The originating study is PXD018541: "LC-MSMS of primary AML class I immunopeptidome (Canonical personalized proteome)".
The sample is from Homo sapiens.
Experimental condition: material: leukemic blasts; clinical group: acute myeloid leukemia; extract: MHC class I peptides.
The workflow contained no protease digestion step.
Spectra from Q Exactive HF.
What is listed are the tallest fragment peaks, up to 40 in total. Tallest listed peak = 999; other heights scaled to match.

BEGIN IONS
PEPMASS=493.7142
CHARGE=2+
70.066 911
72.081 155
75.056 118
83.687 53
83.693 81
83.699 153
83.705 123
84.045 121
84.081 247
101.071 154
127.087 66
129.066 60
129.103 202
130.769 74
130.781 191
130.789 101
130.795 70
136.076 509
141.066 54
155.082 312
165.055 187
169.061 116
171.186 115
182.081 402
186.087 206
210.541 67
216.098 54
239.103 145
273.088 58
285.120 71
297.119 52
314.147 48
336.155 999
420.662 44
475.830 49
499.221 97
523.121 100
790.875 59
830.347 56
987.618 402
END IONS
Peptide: GQQSSYPGY, firm
Mods: none
Monoisotopic mass: 985.4141 Da
Matched intensity: 59%
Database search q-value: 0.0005
Source protein: RNA-binding protein FUS (FUS, P35637)
Residues: 92-100
Taxon: Homo sapiens
Ions assigned: y_1+ at 182.081; y_2+ at 239.103; y_3+ at 336.155; y_4+ at 499.221; b_2+ at 186.087; b_3+ at 314.147; b_2-NH3+ at 169.061; b_3-NH3+ at 297.119; PG-CO internal at 127.087; PG internal at 155.082; QS internal at 216.098; Imm-P at 70.066; Imm-Q-NH3 at 84.045; Imm-Q at 101.071; Imm-Y at 136.076